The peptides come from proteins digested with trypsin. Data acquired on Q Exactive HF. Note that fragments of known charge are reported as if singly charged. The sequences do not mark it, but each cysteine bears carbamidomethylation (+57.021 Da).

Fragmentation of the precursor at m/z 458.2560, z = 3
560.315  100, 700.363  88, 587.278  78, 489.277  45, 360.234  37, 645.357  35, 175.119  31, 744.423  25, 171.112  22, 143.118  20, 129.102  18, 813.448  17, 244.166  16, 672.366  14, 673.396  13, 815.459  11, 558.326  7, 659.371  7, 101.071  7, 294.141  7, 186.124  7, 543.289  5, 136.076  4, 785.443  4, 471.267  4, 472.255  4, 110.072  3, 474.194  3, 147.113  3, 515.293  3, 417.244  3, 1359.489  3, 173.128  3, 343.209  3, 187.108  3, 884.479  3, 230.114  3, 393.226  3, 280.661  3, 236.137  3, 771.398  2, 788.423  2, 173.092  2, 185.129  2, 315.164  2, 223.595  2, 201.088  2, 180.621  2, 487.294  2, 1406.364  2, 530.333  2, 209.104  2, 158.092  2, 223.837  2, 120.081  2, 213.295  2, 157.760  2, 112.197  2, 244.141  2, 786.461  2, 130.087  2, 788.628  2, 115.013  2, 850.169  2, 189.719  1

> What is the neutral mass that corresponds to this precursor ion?
1371.746 Da; that is (m/z − 1.00728) times 3.

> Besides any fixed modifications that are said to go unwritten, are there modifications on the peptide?
The answer is no.

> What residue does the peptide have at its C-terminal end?
R = arginine.

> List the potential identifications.
* LSRDDLLAEGKR, 99%

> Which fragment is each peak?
[(158.092, "y1-NH3"), (173.092, "internal AE-CO"), (173.128, "a2"), (175.119, "y1"), (180.621, "y3(2+)"), (185.129, "internal LA"), (186.124, "internal GK"), (201.088, "internal AE"), (236.137, "y4-H2O(2+)"), (244.141, "internal SR"), (280.661, "y5(2+)"), (294.141, "b5(2+)"), (315.164, "internal EGK"), (343.209, "y3-NH3"), (360.234, "y3"), (471.267, "y4-H2O"), (472.255, "b4"), (474.194, "internal SRDD"), (489.277, "y4"), (543.289, "y5-NH3"), (560.315, "y5"), (587.278, "b5"), (672.366, "a6"), (673.396, "y6"), (700.363, "b6"), (813.448, "b7"), (884.479, "b8")]

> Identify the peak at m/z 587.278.
The ion at m/z 587.278 is b5, corresponding to the first 5 residues (LSRDD), charge 1+.